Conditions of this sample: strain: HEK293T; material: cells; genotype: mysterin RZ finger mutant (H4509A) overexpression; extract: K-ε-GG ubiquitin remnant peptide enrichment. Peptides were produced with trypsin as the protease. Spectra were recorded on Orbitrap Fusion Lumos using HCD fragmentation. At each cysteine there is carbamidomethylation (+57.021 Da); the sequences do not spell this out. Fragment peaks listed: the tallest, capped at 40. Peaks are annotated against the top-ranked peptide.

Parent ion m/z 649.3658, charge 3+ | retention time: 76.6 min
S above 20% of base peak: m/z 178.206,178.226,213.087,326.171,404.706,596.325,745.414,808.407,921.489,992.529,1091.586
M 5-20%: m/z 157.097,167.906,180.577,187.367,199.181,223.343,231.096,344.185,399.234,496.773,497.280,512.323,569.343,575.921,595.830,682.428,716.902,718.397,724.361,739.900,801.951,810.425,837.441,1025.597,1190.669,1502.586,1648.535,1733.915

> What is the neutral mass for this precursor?
In daltons, 1945.076, from (m/z − 1.00728) × 3.

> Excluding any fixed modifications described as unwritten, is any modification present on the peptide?
Yes, this peptide carries a diglycine remnant of ubiquitin on K6.

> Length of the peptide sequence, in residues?
The peptide is 17 residues long.

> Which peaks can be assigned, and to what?
596.33 (y5), 808.41 (y7 +PD), 404.71 (y7++), 921.49 (y8 +L), 992.53 (y9 +A), 496.77 (y9++), 1091.59 (y10 +V), 1190.67 (y11 +V), 595.83 (y11++), 716.90 (y12++ +K[+114.0429]), 745.41 (y13++ +G), 801.95 (y14++ +L), 231.10 (b2 +ET), 344.19 (b3 +L), 1025.60 (b9), 213.09 (b2-H2O), 326.17 (b3-H2O), 399.23 (GK[+114.0429]V internal)

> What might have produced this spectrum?
ETLLGK[+114.0429]VVALPDHLGNR
ID confidence: high